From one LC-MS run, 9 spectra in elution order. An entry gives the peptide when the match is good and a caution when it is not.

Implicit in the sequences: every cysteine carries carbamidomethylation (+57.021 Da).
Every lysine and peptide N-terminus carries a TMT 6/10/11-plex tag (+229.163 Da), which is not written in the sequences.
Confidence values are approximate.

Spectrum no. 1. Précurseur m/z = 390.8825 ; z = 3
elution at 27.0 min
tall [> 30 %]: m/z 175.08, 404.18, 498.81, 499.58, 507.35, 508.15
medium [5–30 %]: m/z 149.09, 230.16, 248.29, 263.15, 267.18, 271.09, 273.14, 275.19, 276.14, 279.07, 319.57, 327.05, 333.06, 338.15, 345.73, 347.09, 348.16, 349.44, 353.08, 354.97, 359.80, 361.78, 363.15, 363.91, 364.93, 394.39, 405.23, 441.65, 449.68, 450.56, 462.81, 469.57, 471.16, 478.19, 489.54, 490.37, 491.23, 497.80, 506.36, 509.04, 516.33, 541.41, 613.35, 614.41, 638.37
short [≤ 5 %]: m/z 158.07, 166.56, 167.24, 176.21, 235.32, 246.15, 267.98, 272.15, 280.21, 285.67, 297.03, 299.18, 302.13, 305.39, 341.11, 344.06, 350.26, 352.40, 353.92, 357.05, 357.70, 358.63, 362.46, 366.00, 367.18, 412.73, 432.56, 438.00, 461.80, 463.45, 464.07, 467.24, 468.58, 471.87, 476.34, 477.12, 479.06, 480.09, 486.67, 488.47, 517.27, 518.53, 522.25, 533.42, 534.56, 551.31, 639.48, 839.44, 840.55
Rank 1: FRPHGGDR (highly likely, 85%); or anything else (less likely, 15%)
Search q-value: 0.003
Taxon: Pelagomonas calceolata
Labelled peaks: {"b7++": 498.81, "y4+": 404.18, "y1+": 175.08, "b3-NH3+": 613.35, "b2-NH3+": 516.33, "y6+": 638.37, "b2++": 267.18, "y4+ isotope": 405.23, "y3+": 347.09, "b3-NH3+ isotope": 614.41, "b2+": 533.42, "y6+ isotope": 639.48, "b2-NH3+ isotope": 517.27}

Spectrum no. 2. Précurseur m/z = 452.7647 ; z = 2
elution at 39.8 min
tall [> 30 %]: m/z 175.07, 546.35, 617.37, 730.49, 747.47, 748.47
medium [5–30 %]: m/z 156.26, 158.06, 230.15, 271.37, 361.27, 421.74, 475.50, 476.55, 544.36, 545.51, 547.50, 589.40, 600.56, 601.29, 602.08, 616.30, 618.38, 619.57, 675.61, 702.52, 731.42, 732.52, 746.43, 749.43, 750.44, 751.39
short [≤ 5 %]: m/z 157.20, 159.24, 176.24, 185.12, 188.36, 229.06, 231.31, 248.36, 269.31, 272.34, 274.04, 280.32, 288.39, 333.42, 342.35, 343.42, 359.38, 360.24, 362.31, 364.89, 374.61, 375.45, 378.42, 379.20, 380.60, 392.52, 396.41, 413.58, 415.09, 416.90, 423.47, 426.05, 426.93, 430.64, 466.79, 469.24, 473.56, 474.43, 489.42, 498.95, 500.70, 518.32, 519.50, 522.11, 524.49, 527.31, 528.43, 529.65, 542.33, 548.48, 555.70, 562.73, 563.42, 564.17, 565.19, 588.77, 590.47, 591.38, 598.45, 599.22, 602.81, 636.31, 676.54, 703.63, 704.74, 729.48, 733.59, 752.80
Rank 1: GGMAALR (more likely than not, 65%); or anything else (less likely, 35%)
Labelled peaks: {"b5+": 617.37, "y1+": 175.07, "b6+": 730.49, "b4+": 546.35, "y6+": 618.38, "y5-NH3+": 544.36, "b6+ isotope": 731.42, "b3+": 475.50, "y1-NH3+": 158.06, "y6+ isotope": 619.57, "y5-NH3+ isotope": 545.51, "a5+": 589.40, "b4+ isotope": 547.50, "a4+": 518.32, "y3+": 359.38, "y2+": 288.39}

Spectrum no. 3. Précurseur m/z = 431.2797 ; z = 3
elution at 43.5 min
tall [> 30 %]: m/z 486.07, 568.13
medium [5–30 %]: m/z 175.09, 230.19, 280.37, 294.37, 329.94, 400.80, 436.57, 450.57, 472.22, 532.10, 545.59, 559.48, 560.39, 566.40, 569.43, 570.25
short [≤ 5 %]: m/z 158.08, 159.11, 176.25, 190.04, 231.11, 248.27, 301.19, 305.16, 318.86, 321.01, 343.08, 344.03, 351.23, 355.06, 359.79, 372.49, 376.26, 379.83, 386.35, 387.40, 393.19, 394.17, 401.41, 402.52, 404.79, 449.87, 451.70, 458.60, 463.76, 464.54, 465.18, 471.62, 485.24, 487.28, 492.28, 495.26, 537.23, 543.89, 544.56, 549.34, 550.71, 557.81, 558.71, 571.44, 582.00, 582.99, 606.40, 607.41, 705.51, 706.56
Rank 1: KVGGVAFR (almost certain, 98%)
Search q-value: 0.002
Taxon: Pelagomonas calceolata
Labelled peaks: {"b6++": 486.07, "b5++": 450.57, "b7++ or a1+": 559.48, "y1+": 175.09, "b1++": 294.37, "b4++": 400.80, "y6+": 606.40, "b3++": 372.49, "y7+": 705.51, "y2-NH3+": 305.16, "y5+": 549.34, "y6+ isotope": 607.41, "y7+ isotope": 706.56}

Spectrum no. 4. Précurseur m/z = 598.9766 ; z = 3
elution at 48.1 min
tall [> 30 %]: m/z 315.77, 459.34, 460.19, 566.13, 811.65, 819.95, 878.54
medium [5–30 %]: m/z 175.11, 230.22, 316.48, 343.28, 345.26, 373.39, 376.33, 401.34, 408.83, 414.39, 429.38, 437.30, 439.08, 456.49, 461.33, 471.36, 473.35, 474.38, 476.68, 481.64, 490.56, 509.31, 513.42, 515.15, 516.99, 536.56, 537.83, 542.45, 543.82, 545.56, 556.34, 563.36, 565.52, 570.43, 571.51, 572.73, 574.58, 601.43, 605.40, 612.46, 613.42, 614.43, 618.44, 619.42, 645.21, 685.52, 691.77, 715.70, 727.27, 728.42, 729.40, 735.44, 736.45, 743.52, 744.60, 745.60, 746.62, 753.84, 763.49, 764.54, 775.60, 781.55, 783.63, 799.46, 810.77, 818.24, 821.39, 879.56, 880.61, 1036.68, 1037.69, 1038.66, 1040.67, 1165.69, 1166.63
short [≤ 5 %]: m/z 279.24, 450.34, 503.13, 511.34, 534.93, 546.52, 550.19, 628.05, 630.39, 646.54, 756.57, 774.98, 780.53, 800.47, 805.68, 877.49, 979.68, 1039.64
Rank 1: IAGEYDTADAIRDR (highly likely, 95%)
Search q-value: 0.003
Taxon: Pelagomonas calceolata
Labelled peaks: {"y8++": 459.34, "y5++": 315.77, "b6+": 878.54, "b6+ isotope": 879.56, "b9+": 1165.69, "b5+": 763.49, "b1+": 343.28, "y3-NH3+": 429.38, "y5-NH3+": 613.42, "b9+ isotope": 1166.63, "y1+": 175.11, "b3+": 471.36, "b2+": 414.39, "b12++": 753.84, "y4-NH3+": 542.45, "b12-H2O++": 744.60, "y12++": 691.77, "b7++": 490.56, "y5-NH3+ isotope": 614.43, "b5+ isotope": 764.54, "y7++": 408.83, "y5-H2O+": 612.46, "y5+": 630.39, "b7+": 979.68}

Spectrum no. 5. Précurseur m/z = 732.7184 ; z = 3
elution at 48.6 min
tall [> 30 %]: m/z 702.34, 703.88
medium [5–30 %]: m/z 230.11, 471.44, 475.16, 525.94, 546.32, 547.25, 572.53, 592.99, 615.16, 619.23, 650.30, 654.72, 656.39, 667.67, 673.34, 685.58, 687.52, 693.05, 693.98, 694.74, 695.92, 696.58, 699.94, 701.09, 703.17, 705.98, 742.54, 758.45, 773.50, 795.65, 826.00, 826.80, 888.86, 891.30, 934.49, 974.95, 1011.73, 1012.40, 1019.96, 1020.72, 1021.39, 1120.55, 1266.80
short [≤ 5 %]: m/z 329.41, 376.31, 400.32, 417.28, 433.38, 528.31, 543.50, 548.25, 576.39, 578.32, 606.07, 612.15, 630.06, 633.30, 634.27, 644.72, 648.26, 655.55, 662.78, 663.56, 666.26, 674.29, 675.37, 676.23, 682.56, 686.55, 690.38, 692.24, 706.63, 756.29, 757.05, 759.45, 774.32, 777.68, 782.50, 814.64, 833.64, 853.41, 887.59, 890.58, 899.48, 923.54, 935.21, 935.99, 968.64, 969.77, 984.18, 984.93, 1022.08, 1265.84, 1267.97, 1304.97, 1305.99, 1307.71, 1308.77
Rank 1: no peptide assigned

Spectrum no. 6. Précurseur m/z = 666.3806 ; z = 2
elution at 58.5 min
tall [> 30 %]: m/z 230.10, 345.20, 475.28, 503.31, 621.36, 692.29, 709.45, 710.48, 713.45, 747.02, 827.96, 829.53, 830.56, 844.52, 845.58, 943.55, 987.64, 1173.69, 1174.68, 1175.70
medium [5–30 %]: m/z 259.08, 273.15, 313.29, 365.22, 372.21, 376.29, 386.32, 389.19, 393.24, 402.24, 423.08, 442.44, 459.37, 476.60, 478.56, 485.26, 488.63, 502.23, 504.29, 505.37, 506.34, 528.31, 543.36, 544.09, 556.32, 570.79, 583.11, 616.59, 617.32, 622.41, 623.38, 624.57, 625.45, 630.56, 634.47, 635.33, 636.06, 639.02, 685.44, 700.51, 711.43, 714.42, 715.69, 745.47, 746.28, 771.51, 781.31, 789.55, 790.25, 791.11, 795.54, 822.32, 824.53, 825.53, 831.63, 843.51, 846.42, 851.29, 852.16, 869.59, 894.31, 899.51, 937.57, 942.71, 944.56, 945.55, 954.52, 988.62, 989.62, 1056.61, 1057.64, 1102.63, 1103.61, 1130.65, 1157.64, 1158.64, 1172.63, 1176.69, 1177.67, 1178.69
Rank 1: DGTPLMVITR (highly likely, 95%)
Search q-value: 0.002
Taxon: Pelagomonas calceolata
Labelled peaks: {"y7+": 829.53, "b6+": 844.52, "b5+": 713.45, "b7+": 943.55, "y9+": 987.64, "b3+": 503.31, "b6+ isotope": 845.58, "y7+ isotope": 830.56, "b1+": 345.20, "a3+": 475.28, "b7+ isotope": 944.56, "b2+": 402.24, "b8+": 1056.61, "y9+ isotope": 988.62, "b9+": 1157.64, "b3+ isotope": 504.29, "b8+ isotope": 1057.64, "b3-H2O+": 485.26, "b9+ isotope": 1158.64, "y3-NH3+": 372.21, "y2-NH3+": 259.08, "y3+": 389.19}

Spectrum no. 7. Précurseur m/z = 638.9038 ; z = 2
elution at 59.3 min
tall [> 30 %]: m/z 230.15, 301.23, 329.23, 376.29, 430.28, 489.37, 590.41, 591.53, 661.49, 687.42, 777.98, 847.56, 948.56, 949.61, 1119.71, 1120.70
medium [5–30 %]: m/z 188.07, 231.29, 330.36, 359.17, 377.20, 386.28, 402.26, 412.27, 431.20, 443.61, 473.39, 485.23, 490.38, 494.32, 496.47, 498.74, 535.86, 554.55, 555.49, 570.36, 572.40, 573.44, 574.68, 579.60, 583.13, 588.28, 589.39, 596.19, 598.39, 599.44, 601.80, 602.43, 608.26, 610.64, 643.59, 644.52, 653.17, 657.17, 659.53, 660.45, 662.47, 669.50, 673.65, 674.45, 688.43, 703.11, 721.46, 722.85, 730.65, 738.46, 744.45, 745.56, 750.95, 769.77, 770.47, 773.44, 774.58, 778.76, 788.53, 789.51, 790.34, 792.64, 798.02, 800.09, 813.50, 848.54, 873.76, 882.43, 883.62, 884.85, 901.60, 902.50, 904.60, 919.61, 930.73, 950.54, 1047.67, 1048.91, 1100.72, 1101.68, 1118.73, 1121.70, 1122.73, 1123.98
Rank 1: VTWATIK (highly likely, 95%)
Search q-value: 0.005
Taxon: Pelagomonas calceolata
Labelled peaks: {"y6+": 948.56, "y1+": 376.29, "y4+": 661.49, "b1+": 329.23, "y3+": 590.41, "y5+": 847.56, "b4+": 687.42, "y6+ isotope": 949.61, "b2+": 430.28, "a1+": 301.23, "y2+": 489.37, "y5+ isotope": 848.54, "b5+": 788.53, "b3-H2O+": 598.39, "y4+ isotope": 662.47, "y3-H2O+": 572.40, "b6+": 901.60, "b6-H2O+": 883.62, "b4+ isotope": 688.43, "y1+ isotope": 377.20, "y2+ isotope": 490.38, "b2-H2O+": 412.27, "b5-H2O+": 770.47, "b2+ isotope": 431.20, "b5+ isotope": 789.51, "b3-H2O+ isotope": 599.44, "b6+ isotope": 902.50, "y4-NH3+": 644.52, "b4-H2O+": 669.50, "a2+": 402.26}

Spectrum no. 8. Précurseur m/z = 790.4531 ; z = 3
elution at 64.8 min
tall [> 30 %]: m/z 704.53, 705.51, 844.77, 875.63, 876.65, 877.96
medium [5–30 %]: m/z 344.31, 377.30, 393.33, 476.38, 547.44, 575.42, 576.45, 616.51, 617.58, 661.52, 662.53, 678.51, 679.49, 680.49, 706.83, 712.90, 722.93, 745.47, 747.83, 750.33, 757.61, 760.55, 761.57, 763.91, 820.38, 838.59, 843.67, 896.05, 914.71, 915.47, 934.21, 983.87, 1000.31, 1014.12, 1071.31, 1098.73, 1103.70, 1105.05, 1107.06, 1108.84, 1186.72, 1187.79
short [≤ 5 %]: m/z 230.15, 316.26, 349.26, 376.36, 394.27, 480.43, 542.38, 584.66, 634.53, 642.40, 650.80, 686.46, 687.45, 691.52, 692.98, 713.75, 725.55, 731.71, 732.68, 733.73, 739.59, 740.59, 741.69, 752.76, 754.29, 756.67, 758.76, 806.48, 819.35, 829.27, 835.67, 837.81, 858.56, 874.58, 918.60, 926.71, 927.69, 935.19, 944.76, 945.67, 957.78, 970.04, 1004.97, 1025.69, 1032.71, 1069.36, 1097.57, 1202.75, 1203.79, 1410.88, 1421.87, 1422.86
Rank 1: NPTPASEKEILDLVTQR (more likely than not, 75%); or anything else (less likely, 25%)
Labelled peaks: {"y7+": 844.77, "b12++": 877.96, "y5+": 616.51, "b9++": 706.83, "y10++": 722.93, "y14++": 914.71, "b1+": 344.31, "b10++": 763.91, "y5+ isotope": 617.58, "b13++": 934.21, "y8+": 957.78, "b7+": 926.71, "b3+": 542.38}

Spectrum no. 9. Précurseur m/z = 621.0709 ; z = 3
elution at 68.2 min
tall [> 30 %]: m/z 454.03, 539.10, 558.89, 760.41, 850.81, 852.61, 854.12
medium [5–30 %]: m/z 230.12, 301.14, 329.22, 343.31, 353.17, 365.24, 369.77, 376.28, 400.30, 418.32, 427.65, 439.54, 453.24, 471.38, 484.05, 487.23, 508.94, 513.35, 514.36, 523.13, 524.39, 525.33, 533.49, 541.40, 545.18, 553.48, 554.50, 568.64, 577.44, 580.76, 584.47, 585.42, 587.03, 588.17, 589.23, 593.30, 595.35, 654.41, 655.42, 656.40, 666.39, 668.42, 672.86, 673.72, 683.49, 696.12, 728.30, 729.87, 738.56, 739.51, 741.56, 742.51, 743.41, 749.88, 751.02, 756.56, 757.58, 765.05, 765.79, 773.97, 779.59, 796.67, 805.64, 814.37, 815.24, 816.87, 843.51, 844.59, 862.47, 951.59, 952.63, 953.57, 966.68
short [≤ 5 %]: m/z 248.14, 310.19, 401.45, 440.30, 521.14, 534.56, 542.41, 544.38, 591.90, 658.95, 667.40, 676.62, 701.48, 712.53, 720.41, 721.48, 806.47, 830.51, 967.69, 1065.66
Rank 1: LGALATPLVLAAPLRR (highly likely, 90%)
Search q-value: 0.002
Taxon: Pelagomonas calceolata
Labelled peaks: {"y15++": 760.41, "b6+": 756.56, "b5+": 655.42, "b6-H2O+": 738.56, "y4-NH3+ or b9-H2O++": 524.39, "b4+": 584.47, "y6-NH3+": 666.39, "y4+": 541.40, "y10++": 553.48, "y6+": 683.49, "b2+": 400.30, "b6+ isotope": 757.58, "b8+": 966.68, "b9++": 533.49, "b3+": 471.38, "b5+ isotope": 656.40, "y7+": 796.67, "y13++": 696.12, "b6-H2O+ isotope": 739.51, "b1+": 343.31, "b4+ isotope": 585.42, "b8+ isotope": 967.69, "y4+ isotope": 542.41, "y6-NH3+ isotope": 667.40, "b9+": 1065.66, "b2+ isotope": 401.45}

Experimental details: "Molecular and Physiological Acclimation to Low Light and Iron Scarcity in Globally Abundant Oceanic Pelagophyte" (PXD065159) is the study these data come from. The biological material was derived from Pelagomonas calceolata. Sample details: strain: CCMP1756; material: cells; medium: Aquil synthetic seawater; mixed conditions: iron replete, deplete and resupply at high and low light, day and night, plus pooled reference; fraction: 10. The peptides result from digestion with trypsin. Precursors were fragmented using CID; instrument: LTQ Orbitrap Velos. Expect fragment mass errors of up to 0.5 m/z.